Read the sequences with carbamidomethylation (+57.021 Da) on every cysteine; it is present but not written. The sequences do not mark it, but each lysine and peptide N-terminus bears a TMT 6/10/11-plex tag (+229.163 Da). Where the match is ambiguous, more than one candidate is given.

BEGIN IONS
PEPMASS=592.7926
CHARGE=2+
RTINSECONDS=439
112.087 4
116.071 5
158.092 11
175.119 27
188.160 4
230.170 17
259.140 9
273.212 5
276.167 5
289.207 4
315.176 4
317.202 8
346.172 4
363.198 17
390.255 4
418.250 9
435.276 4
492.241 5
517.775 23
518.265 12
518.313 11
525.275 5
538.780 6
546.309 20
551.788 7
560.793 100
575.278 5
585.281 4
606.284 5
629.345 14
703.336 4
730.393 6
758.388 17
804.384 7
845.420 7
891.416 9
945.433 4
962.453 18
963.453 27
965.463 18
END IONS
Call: STQM[Oxidation]ESTR
Match confidence: almost certain
Mods: oxidation on M4
Formula: C43[13C]4H82N13[15N]O19S
Matched intensity: 67%
Backbone bonds with an ion: 7 of 7
Residues the ladder does not order: none
Peaks accounted for: [(112.087, "imm(R-NH3)"), (158.092, "y1-NH3"), (175.119, "y1"), (230.170, "cleaved tag"), (259.140, "y2-NH3"), (276.167, "y2"), (289.207, "a1"), (317.202, "b1"), (346.172, "y3-NH3"), (363.198, "y3"), (390.255, "a2"), (418.250, "b2"), (492.241, "y4"), (518.313, "a3"), (546.309, "b3"), (560.793, "precursor-CH4SO++"), (575.278, "y5-CH4SO"), (629.345, "b4-CH4SO"), (703.336, "y6-CH4SO"), (758.388, "b5-CH4SO"), (804.384, "y7-CH4SO"), (845.420, "b6-CH4SO"), (891.416, "b6-H2O")]

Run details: The specimen is from Homo sapiens. Sample conditions: run type: fraction series; material: cells; fraction: 2. The protease here was trypsin. Spectra from Q Exactive HF, fragmentation method HCD.